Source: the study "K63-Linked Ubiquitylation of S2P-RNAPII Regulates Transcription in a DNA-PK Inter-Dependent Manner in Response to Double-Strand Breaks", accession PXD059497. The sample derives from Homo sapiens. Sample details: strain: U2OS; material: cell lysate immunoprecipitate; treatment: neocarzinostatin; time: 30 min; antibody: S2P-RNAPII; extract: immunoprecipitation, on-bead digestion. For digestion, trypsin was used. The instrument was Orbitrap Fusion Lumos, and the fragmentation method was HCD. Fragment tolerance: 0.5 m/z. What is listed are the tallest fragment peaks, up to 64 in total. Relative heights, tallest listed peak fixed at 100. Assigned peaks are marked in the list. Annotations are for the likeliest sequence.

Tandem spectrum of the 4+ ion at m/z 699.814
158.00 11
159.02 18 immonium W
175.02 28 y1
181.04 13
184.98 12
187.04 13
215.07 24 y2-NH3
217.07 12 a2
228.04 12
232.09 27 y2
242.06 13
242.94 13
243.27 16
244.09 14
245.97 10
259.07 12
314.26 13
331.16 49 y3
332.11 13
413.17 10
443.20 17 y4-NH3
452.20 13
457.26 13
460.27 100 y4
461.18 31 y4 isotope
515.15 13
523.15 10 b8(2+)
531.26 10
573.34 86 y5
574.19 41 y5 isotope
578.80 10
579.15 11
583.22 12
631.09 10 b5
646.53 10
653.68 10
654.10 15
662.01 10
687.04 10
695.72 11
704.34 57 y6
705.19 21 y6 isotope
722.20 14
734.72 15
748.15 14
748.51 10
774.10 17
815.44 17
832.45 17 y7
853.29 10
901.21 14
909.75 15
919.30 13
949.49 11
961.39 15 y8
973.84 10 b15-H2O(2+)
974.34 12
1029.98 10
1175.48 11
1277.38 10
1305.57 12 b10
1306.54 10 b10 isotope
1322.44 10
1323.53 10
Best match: EDETRYHNEMKSWEEQMIEVGR
Estimated probability: 0.99
Intensity explained: 53%; Bond coverage: 11 of 21; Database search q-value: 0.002; Neutral mass: 2795.227 Da